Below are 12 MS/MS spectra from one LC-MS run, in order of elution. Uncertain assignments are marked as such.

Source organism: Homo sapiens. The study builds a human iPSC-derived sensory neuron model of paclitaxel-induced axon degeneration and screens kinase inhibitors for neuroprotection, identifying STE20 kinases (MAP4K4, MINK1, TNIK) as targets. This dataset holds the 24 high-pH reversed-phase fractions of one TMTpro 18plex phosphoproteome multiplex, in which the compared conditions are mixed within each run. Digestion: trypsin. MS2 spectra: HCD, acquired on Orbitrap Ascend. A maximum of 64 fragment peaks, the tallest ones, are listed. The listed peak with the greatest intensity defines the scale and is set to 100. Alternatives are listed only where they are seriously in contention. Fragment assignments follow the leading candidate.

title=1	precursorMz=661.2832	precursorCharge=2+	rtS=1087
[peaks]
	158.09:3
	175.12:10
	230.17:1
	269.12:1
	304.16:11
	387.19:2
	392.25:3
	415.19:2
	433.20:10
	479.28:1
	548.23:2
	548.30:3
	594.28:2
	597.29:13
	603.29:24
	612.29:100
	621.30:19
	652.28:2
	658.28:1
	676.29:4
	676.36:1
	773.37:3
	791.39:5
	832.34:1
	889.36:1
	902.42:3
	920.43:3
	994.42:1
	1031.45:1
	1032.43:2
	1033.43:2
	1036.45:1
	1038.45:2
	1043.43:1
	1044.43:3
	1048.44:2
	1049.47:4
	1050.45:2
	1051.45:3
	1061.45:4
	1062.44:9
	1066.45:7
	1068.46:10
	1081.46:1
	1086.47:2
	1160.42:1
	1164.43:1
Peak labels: 175.12 = y1, 304.16 = y2, 433.20 = y3, 548.23 = y4, 676.29 = y5, 392.25 = b1, 479.28 = b2, 889.36 = b5, 158.09 = y1-17, 415.19 = y3-18, 658.28 = y5-18, 832.34 = y7-98, 548.30 = b3-98, 676.36 = b4-98, 791.39 = b5-98, 920.43 = b6-98, 1049.47 = b7-98, 612.29 = prec-98^2, 652.28 = prec-18^2
ID: (tmtpro)-SSS(ph)QDEER
P(correct): 0.95
Modifications: a TMTpro tag on the N-terminus and phosphorylation on S3
Elemental formula: C42[13C]7H82N13[15N]2O25P
Neutral mass: 1320.552 Da

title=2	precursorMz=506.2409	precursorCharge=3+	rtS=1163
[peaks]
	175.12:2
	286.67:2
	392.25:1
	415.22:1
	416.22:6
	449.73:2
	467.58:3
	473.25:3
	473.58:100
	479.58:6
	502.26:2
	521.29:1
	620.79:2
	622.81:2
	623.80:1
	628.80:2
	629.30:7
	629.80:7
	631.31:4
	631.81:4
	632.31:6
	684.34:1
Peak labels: 175.12 = y1, 416.22 = y4, 286.67 = y5^2, 415.22 = y7^2, 392.25 = b1, 521.29 = b2, 684.34 = y6-17, 449.73 = y8-98^2, 502.26 = b6-98^2, 622.81 = b9-98^2, 473.58 = prec-98^3
ID: (tmtpro)-SES(ph)QERPGSR
P(correct): 0.99
Modifications: a TMTpro tag on the N-terminus and phosphorylation on S3
Elemental formula: C51[13C]7H99N18[15N]2O25P
Neutral mass: 1515.701 Da

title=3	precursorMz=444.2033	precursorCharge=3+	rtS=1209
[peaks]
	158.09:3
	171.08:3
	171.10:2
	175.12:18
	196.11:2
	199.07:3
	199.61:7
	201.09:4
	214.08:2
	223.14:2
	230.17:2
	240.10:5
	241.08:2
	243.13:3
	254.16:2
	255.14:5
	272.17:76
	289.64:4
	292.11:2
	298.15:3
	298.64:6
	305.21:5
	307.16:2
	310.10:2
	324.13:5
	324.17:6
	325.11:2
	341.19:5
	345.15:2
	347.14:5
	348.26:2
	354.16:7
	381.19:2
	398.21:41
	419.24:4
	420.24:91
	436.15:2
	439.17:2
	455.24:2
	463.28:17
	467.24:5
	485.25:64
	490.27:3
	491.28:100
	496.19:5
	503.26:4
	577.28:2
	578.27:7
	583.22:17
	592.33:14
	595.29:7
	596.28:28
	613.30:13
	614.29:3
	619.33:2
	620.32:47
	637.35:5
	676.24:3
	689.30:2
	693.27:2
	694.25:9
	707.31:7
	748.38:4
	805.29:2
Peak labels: 175.12 = y1, 272.17 = y2, 439.17 = y3, 496.19 = y4, 583.22 = y5, 292.11 = y5^2, 420.24 = b1, 491.28 = b2, 620.32 = b3, 748.38 = b4, 158.09 = y1-17, 254.16 = y2-18, 255.14 = y2-17, 341.19 = y3-98, 171.10 = y3-98^2, 398.21 = y4-98, 199.61 = y4-98^2, 485.25 = y5-98, 243.13 = y5-98^2, 613.30 = y6-98, 693.27 = y6-18, 694.25 = y6-17, 307.16 = y6-98^2, 347.14 = y6-18^2, 463.28 = a2, 592.33 = a3, 201.09 = int. AE, 305.21 = intact tag
ID: (tmtpro)-DAEQSGS(ph)PR
P(correct): 0.99
Modifications: a TMTpro tag on the N-terminus and phosphorylation on S7
Elemental formula: C44[13C]7H85N14[15N]2O23P
Neutral mass: 1329.588 Da

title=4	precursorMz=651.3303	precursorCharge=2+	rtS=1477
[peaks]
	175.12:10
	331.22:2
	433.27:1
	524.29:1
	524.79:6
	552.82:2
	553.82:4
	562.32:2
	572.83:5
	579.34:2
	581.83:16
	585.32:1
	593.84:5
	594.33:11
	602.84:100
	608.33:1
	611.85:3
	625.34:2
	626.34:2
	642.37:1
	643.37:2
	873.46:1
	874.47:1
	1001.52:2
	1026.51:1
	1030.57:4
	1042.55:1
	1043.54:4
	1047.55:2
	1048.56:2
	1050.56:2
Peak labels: 175.12 = y1, 331.22 = y2, 433.27 = b1, 562.32 = b2, 642.37 = y5-98, 873.46 = b5-98
ID: (tmtpro)-QES(ph)LERR
P(correct): 0.90
Modifications: a TMTpro tag on the N-terminus and phosphorylation on S3
Elemental formula: C44[13C]7H90N15[15N]2O20P
Neutral mass: 1300.646 Da

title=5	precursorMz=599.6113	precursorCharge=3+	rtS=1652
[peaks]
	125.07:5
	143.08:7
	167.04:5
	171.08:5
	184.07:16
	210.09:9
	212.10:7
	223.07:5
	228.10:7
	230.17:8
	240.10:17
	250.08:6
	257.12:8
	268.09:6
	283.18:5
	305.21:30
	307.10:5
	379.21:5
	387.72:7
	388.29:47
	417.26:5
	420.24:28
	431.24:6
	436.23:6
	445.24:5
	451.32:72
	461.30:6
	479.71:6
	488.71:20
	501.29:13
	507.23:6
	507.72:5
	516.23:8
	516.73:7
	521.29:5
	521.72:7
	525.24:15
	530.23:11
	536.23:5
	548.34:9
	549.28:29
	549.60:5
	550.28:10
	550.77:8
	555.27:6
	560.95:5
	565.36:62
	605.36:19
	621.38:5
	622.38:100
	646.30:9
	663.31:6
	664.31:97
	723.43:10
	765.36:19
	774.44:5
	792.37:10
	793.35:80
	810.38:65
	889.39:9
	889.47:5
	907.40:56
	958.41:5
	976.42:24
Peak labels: 451.32 = y1, 565.36 = y2, 283.18 = y2^2, 622.38 = y3, 723.43 = y4, 420.24 = b1, 549.28 = b2, 664.31 = b3, 793.35 = b4, 907.40 = b5, 548.34 = y2-17, 605.36 = y3-17, 646.30 = b3-18, 889.39 = b5-18, 976.42 = b6-98, 521.29 = a2, 765.36 = a4, 305.21 = intact tag
ID: (tmtpro)-DEDENS(ph)TGNK(tmtpro)
P(correct): 0.99
Modifications: a TMTpro tag on the N-terminus, phosphorylation on S6 and a TMTpro tag on K10
Elemental formula: C57[13C]14H116N15[15N]4O32P
Neutral mass: 1795.812 Da

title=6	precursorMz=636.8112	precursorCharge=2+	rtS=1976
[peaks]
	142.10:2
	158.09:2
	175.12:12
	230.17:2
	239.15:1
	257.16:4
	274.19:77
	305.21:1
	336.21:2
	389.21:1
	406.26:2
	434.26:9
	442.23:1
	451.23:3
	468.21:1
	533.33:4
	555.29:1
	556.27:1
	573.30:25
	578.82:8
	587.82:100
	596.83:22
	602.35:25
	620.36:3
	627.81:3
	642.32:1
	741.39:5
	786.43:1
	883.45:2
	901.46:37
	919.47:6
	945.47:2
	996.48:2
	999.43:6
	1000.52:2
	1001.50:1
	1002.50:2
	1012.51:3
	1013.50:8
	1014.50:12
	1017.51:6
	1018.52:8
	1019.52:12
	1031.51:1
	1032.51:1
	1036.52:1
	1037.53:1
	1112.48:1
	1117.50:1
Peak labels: 175.12 = y1, 274.19 = y2, 389.21 = y3, 573.30 = y5, 434.26 = b1, 533.33 = b2, 999.43 = b6, 158.09 = y1-17, 257.16 = y2-17, 555.29 = y5-18, 556.27 = y5-17, 642.32 = y6-98, 741.39 = y7-98, 602.35 = b3-98, 786.43 = b5-98, 901.46 = b6-98, 1000.52 = b7-98, 406.26 = a1, 587.82 = prec-98^2, 627.81 = prec-18^2, 305.21 = intact tag
ID: (tmtpro)-EVS(ph)PSDVR
P(correct): 0.99
Modifications: a TMTpro tag on the N-terminus and phosphorylation on S3
Elemental formula: C44[13C]7H87N12[15N]2O21P
Neutral mass: 1271.608 Da

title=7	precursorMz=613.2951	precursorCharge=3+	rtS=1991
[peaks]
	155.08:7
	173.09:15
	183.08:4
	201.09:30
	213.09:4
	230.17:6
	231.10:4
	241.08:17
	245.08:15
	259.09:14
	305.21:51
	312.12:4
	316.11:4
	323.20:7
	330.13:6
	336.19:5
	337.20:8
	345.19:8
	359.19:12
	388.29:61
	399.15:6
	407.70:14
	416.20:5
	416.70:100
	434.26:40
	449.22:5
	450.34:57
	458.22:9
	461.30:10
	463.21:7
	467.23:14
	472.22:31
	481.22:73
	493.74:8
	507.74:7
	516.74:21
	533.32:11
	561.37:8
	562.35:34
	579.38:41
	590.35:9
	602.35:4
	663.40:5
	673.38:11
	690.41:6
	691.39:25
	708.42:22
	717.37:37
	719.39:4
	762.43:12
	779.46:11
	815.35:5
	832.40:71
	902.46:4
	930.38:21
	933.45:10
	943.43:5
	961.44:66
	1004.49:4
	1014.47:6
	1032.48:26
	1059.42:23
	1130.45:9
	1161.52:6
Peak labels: 832.40 = y4, 416.70 = y4^2, 961.44 = y5, 481.22 = y5^2, 1032.48 = y6, 516.74 = y6^2, 1161.52 = y7, 434.26 = b1, 407.70 = y4-18^2, 943.43 = y5-18, 472.22 = y5-18^2, 1014.47 = y6-18, 507.74 = y6-18^2
ID: (tmtpro)-EENEAES(ph)DVK(tmtpro)
P(correct): 0.70
Neutral mass: 1836.863 Da

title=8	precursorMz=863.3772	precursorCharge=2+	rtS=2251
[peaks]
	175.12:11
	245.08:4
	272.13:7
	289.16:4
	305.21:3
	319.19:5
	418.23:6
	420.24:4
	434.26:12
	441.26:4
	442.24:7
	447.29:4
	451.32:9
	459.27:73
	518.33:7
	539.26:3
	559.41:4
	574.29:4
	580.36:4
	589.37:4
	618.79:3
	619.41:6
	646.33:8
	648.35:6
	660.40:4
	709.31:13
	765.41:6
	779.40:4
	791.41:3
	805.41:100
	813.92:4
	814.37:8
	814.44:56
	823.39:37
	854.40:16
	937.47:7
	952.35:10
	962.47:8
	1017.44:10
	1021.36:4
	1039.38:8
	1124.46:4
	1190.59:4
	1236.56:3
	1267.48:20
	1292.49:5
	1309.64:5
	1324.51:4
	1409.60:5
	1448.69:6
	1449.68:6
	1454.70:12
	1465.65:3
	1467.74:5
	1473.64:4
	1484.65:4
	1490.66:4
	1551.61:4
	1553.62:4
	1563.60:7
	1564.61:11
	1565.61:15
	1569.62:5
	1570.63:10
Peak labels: 175.12 = y1, 289.16 = y2, 459.27 = y4, 574.29 = y5, 1017.44 = y8, 1292.49 = y10, 434.26 = b1, 709.31 = b3, 952.35 = b4, 1039.38 = b5, 1267.48 = b7, 1324.51 = b8, 272.13 = y2-17, 441.26 = y4-18, 442.24 = y4-17, 1021.36 = b5-18, 305.21 = intact tag
ID: (tmtpro)-EC(cam)DY(ph)SIDGINR
P(correct): 0.99
Modifications: a TMTpro tag on the N-terminus, carbamidomethylation on C2 and phosphorylation on Y4
Elemental formula: C62[13C]7H110N17[15N]2O28PS
Neutral mass: 1724.740 Da

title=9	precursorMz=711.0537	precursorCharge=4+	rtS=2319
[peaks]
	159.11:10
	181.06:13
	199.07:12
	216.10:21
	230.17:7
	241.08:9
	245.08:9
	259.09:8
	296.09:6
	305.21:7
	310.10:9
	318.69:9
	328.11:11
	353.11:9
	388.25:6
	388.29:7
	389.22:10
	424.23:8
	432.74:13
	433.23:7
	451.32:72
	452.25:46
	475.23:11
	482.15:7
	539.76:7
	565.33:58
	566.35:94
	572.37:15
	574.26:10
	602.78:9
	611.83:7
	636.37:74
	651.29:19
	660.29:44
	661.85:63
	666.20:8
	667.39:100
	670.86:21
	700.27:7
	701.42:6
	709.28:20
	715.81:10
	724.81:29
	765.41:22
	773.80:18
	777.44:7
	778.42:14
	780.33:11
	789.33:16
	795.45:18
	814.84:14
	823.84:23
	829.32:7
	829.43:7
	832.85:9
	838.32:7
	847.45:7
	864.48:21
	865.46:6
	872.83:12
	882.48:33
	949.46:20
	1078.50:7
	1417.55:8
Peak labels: 451.32 = y1, 566.35 = y2, 667.39 = y3, 795.45 = y4, 882.48 = y5, 452.25 = b1, 565.33 = b2, 636.37 = b3, 765.41 = b4, 777.44 = y4-18, 778.42 = y4-17, 389.22 = y4-18^2, 864.48 = y5-18, 865.46 = y5-17, 432.74 = y5-18^2, 433.23 = y5-17^2, 572.37 = b3-64, 701.42 = b4-64, 949.46 = b6-98, 1078.50 = b7-98, 1417.55 = b10-98, 216.10 = int. SQ, 241.08 = int. EE-18, 245.08 = int. DE, 259.09 = int. EE, 305.21 = intact tag
ID: (tmtpro)-M(ox)LAES(ph)DES(ph)GDEESVSQTDK(tmtpro)
P(correct): 0.98
Modifications: a TMTpro tag on the N-terminus, oxidation on M1, phosphorylation on S5, phosphorylation on S8 and a TMTpro tag on K19
Elemental formula: C96[13C]14H181N23[15N]4O53P2S
Neutral mass: 2840.186 Da

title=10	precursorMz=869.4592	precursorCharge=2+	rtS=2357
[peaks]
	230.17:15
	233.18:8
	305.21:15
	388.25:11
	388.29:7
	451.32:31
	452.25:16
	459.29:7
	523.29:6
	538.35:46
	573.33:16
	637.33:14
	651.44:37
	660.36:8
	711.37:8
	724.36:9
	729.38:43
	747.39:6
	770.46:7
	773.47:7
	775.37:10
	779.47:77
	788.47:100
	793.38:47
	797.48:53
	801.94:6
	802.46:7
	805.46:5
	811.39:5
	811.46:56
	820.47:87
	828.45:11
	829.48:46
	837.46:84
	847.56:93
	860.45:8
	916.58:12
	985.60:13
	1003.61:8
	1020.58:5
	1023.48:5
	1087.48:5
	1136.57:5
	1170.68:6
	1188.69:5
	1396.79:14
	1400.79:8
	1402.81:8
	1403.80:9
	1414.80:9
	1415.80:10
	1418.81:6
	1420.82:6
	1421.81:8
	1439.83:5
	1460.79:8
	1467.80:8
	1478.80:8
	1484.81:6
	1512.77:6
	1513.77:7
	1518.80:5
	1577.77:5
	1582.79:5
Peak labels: 451.32 = y1, 538.35 = y2, 651.44 = y3, 847.56 = y5, 452.25 = b1, 523.29 = b2, 637.33 = b3, 724.36 = b4, 1087.48 = b7, 916.58 = y6-98, 1003.61 = y7-98, 1188.69 = y9-98, 459.29 = b2-64, 573.33 = b3-64, 660.36 = b4-64, 793.38 = b5-98, 1023.48 = b7-64, 1136.57 = b8-64, 820.47 = prec-98^2, 837.46 = prec-64^2, 860.45 = prec-18^2, 305.21 = intact tag
ID: (tmtpro)-M(ox)ANSS(ph)PVLSK(tmtpro)
P(correct): 0.98
Modifications: a TMTpro tag on the N-terminus, oxidation on M1, phosphorylation on S5 and a TMTpro tag on K10
Elemental formula: C59[13C]14H127N14[15N]4O25PS
Neutral mass: 1736.904 Da

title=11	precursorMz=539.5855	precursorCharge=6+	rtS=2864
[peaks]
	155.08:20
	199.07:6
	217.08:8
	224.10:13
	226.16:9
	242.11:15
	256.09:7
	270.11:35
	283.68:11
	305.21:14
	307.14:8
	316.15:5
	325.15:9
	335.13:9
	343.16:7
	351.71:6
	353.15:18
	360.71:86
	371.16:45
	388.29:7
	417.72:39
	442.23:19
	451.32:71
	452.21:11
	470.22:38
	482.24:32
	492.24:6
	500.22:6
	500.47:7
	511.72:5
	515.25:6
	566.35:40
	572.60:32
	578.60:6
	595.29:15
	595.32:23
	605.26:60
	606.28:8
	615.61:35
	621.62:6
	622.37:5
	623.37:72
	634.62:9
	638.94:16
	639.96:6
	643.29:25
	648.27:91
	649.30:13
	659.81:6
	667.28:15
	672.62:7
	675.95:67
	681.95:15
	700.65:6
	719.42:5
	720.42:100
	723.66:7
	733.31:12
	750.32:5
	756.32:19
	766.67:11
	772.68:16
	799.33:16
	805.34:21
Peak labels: 451.32 = y1, 226.16 = y1^2, 566.35 = y2, 283.68 = y2^2, 623.37 = y3, 720.42 = y4, 360.71 = y4^2, 595.32 = y9^2, 417.72 = b4^2, 482.24 = b5^2, 595.29 = b7^2, 659.81 = b8^2, 492.24 = b9^3, 578.60 = b12^3, 621.62 = b13^3, 681.95 = b14^3, 733.31 = b16^3, 805.34 = b18^3, 351.71 = y4-18^2, 155.08 = int. PG, 199.07 = int. SE-18, 217.08 = int. SE, 224.10 = int. PGS-18, 242.11 = int. PGS, 270.11 = int. PGD, 316.15 = int. SEV, 371.16 = int. PGSE, 470.22 = int. PGSEV, 305.21 = intact tag
ID: (tmtpro)-REEDEPEERSGDET(ph)PGSEVPGDK(tmtpro)
P(correct): 0.70
Competing matches: (tmtpro)-REEDEPEERS(ph)GDETPGSEVPGDK(tmtpro) (0.15); (tmtpro)-REEDEPEERSGDETPGS(ph)EVPGDK(tmtpro) (0.10)
Neutral mass: 3231.469 Da

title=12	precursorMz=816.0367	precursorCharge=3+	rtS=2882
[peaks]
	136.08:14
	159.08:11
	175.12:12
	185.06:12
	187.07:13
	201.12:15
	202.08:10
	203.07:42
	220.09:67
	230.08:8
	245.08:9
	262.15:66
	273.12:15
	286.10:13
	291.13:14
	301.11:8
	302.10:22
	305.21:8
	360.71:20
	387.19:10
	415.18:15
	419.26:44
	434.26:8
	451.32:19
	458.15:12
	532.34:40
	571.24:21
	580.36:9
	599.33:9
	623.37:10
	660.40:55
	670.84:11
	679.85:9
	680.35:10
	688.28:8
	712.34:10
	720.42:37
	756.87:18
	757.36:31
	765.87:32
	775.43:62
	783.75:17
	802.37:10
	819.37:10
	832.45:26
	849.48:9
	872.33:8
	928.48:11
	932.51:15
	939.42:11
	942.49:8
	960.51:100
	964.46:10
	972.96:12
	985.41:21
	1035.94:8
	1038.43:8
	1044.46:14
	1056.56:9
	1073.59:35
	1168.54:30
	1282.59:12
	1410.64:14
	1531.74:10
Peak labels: 220.09 = y2, 291.13 = y3, 419.26 = b1, 532.34 = b2, 660.40 = b3, 775.43 = b4, 832.45 = b5, 960.51 = b6, 1073.59 = b7, 202.08 = y2-18, 203.07 = y2-17, 273.12 = y3-18, 387.19 = y4-17, 688.28 = y7-17, 942.49 = b6-18, 1056.56 = b7-17, 932.51 = a6, 159.08 = int. TG, 187.07 = int. GE, 245.08 = int. ED, 301.11 = int. QDG, 302.10 = int. GED, 415.18 = int. DLGE, 305.21 = intact tag
ID: (tmtpro)-NLQDGQIS(ph)DTGDLGEDIASN
P(correct): 0.55
Competing matches: (tmtpro)-NLQDGQISDT(ph)GDLGEDIASN (0.35)
Neutral mass: 2445.088 Da